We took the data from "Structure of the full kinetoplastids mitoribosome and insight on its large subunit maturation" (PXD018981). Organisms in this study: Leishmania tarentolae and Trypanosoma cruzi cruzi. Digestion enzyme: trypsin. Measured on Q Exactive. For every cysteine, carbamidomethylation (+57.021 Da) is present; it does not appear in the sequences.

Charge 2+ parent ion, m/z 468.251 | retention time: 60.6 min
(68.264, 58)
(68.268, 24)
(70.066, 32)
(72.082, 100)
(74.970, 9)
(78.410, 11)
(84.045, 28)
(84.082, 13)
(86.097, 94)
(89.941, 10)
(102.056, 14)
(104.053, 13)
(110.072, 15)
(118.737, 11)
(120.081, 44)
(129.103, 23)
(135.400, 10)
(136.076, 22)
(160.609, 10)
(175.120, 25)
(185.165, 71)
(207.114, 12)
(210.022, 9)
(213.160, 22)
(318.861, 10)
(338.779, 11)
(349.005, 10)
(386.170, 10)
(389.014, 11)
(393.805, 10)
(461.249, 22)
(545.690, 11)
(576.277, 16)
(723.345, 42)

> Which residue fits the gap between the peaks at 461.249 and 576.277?
The interval measures 115.028 and matches aspartate (D), residue mass 115.027.

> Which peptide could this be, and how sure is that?
VLFDSAQR, probability 0.98

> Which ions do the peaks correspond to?
y1 (175.120), y4 (461.249), y5 (576.277), y6 (723.345), b2 (213.160), a2 (185.165), Imm-V (72.082), Imm-Q-NH3 (84.045), Imm-L/I (86.097), Imm-F (120.081)

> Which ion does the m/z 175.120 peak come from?
That peak, m/z 175.120, is y1: the last residue (R), charge 1+.

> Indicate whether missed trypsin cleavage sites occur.
Zero.